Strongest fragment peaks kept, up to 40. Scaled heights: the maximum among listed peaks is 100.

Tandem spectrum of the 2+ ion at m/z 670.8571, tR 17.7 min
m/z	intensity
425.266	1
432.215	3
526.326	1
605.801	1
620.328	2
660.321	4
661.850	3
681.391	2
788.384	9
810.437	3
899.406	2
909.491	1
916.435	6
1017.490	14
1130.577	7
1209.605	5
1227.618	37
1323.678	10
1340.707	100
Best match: LPLTQQEVEQR
Assignment confidence: 99%
Formula: C57H97N17O20
Explained intensity: 94%
Bond coverage: 8 of 10
From protein: Uncharacterized protein (PDIGIT_LOCUS14472, A0A9W4UUN9)
Organism: Periconia digitata
Precursor neutral mass: 1339.700 Da
Order not shown by the fragments: E9-R11
Peak labels: [(425.266, "b4"), (432.215, "y3"), (605.801, "y10-NH3 2+"), (660.321, "y5"), (661.850, "parent-H2O 2+"), (681.391, "b6"), (788.384, "y6"), (810.437, "b7"), (899.406, "y7-NH3"), (909.491, "b8"), (916.435, "y7"), (1017.490, "y8"), (1130.577, "y9"), (1209.605, "y10-H2O"), (1227.618, "y10"), (1340.707, "parent")]

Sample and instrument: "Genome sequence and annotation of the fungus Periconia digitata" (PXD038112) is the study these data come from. Organism: Periconia digitata. Sample details: strain: Y3 (CNCM I-4278); material: mycelium. The peptides come from proteins digested with trypsin. The instrument in this experiment was timsTOF Pro.